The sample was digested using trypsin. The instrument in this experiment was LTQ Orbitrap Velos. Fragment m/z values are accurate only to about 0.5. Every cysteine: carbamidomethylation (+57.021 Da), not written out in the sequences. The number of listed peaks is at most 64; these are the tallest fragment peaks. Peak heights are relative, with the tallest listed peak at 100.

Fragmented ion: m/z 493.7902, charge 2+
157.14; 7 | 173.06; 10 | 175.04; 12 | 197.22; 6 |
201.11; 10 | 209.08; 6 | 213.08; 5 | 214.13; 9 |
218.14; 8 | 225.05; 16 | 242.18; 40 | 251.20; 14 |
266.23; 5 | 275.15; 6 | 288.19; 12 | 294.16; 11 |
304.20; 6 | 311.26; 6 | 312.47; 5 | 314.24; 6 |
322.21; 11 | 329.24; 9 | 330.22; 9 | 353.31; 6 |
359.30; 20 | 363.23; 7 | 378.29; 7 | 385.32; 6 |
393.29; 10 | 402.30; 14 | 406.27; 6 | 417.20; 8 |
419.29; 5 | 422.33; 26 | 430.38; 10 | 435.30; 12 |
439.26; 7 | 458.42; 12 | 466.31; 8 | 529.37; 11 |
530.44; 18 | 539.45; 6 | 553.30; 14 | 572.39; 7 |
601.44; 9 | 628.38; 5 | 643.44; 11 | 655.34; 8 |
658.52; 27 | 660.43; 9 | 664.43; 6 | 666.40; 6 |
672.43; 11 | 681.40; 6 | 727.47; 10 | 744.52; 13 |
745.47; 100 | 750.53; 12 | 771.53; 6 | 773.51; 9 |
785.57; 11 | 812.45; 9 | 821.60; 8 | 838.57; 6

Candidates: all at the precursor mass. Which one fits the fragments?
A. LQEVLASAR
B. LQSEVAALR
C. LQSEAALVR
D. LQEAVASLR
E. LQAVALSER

(B)

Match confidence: 0.99
Assigned peaks:
* 157.14 = y1-H2O
* 175.04 = y1
* 214.13 = a2
* 225.05 = b2-NH3
* 242.18 = b2
* 288.19 = y2
* 311.26 = b3-H2O
* 329.24 = b3
* 359.30 = y3
* 430.38 = y4
* 458.42 = b4
* 529.37 = y5
* 539.45 = b5-H2O
* 628.38 = b6
* 658.52 = y6
* 681.40 = b7-H2O
* 727.47 = y7-H2O
* 745.47 = y7
* 812.45 = b8